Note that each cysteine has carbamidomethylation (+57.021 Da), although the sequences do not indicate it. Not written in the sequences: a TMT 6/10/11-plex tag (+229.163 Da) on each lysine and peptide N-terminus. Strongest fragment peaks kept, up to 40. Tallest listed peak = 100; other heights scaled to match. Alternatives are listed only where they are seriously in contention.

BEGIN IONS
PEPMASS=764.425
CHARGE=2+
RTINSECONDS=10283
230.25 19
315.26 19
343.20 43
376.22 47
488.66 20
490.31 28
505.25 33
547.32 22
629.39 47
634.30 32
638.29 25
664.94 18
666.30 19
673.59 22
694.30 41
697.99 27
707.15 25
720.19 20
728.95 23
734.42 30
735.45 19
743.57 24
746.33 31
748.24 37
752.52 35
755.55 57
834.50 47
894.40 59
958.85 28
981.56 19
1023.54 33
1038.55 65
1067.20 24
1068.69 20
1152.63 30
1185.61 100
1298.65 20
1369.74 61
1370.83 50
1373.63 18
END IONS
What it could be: {"IFGFAEEEK": 0.99}
PTMs: only the fixed ones | Elemental formula: C66[13C]8H112N12[15N]2O20 | Share of listed intensity explained: 53% | Bonds covered: 7 of 8 | Protein: Macrophage mannose receptor 1 (Mrc1, D3ZD31) | Organism: Rattus norvegicus
Annotation:
ion	m/z
y_1	376.22
y_2	505.25
y_3	634.30
y_5	834.50
y_6	981.56
y_7	1038.55
y_8	1185.61
b_1	343.20
b_2	490.31
b_3	547.32
b_4	694.30
b_6	894.40
b_7	1023.54
b_8	1152.63
y_4-NH3	746.33
a_1	315.26
p-H2O 2+	755.55

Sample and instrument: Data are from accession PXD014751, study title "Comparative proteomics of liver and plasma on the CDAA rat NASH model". Organism: Rattus norvegicus. Sample conditions: strain: Han Wistar (RjHan:WI); time: 12 weeks on diet; diet: CDAA and CSAA animals mixed in one TMT plex. The proteins underwent trypsin digestion. Instrument: Orbitrap Fusion Lumos (fragmentation by CID). Fragment tolerance: 0.5 m/z.